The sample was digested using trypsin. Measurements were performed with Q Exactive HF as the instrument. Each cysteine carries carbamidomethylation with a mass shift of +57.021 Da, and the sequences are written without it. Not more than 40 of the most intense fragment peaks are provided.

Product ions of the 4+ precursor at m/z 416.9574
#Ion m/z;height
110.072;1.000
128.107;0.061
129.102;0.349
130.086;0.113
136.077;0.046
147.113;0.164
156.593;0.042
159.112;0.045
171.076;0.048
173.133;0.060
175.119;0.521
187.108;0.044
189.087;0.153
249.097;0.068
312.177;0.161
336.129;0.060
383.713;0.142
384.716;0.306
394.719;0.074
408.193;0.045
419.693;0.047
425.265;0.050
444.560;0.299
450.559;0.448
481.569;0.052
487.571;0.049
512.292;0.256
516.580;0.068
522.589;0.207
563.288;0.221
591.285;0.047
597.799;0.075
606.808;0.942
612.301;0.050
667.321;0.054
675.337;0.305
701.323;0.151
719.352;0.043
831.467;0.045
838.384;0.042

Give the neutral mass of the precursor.
Mass (neutral) 1663.800 Da, computed as (m/z − 1.00728) × 4.

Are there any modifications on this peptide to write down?
No reportable modification.

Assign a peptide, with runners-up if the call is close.
VSEHSGGRDLDSLHR
Reliability: secure

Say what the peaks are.
110.072 H immonium, 606.808 y_11²⁺, 175.119 y_1, 450.559 y_12³⁺, 675.337 y_12²⁺, 512.292 y_4, 563.288 y_10²⁺, 522.589 y_14³⁺, 312.177 y_2, 597.799 y_11-H2O²⁺, 425.265 y_3, 159.112 a_2, 187.108 b_2, 156.593 y_2²⁺